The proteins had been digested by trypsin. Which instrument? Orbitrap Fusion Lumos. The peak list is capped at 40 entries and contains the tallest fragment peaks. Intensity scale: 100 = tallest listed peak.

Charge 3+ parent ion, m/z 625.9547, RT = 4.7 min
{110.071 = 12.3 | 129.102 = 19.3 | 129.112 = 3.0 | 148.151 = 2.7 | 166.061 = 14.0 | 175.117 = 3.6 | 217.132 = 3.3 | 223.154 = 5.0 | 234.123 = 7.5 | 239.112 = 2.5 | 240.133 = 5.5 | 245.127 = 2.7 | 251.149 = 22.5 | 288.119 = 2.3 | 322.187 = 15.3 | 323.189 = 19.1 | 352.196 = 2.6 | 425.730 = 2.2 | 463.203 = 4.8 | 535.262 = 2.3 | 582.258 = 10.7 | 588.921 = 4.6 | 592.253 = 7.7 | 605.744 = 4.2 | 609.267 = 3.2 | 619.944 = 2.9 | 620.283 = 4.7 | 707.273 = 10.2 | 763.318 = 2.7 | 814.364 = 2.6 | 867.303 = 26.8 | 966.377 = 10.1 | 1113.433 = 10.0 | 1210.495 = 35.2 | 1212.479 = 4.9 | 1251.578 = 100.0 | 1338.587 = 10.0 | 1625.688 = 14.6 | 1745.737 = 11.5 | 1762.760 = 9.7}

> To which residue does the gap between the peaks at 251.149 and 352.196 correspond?
The spacing comes out at 101.047. That corresponds to threonine (T), residue mass 101.048.

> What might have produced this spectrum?
IHTGEKPFVC(cam)DEC(cam)GAR
Conf.: very strong

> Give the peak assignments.
y1 = 175.117, y4 = 463.203, y5 = 592.253, y6 = 707.273, y7 = 867.303, y8 = 966.377, y9 = 1113.433, y10 = 1210.495, y10^2 = 605.744, y11 = 1338.587, y14 = 1625.688, y15 = 1762.760, b2 = 251.149, b3 = 352.196, y5-NH3^2 = 288.119, y15-NH3 = 1745.737, a2 = 223.154, parent-H2O^3 = 619.944, parent-NH3^3 = 620.283, PF-CO internal = 217.132, HT internal = 239.112, PF internal = 245.127, immonium H = 110.071, immonium R = 129.112